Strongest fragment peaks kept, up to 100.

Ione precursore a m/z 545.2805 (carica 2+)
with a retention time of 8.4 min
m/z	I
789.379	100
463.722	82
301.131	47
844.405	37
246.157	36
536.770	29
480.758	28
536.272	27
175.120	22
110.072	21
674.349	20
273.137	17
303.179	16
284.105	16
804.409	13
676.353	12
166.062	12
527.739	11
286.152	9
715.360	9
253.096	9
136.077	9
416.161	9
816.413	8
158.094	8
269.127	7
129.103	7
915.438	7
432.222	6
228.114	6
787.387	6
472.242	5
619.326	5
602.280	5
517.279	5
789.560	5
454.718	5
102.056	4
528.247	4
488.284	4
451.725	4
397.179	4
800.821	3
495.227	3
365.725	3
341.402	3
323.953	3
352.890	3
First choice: ERQGMLEAR
Chance of being right: 0.99
PTMs: none | Chemical formula: C43H76N16O15S | Error: +6.2 ppm | Source protein: Transcription elongation factor GreA (greA, A0A4P6HQN0) | Observed mass: 1088.546 Da | Residues whose order the peaks leave open: none
Peak assignments:
ion	m/z
y1	175.120
y2	246.157
y4	488.284
y5	619.326
y6	676.353
y7	804.409
y8^2	480.758
b2	286.152
b5	602.280
b6	715.360
b7	844.405
b8	915.438
y1-NH3	158.094
y7-NH3	787.387
y8-NH3^2	472.242
b2-NH3	269.127
a1	102.056
p-H2O^2	536.272
p-NH3^2	536.770

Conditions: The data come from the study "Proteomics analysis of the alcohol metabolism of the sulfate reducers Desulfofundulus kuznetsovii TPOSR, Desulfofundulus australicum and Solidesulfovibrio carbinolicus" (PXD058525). Conditions of this sample: material: cells; genotype: wild type; treatment: electron donor: ethanol; dose: 20 mM; medium: sulfate basal medium with cobalt and vitamin B12; time: mid-exponential phase. The peptides result from digestion with trypsin. For these measurements the instrument was Orbitrap Exploris 480 and fragmentation was done by HCD.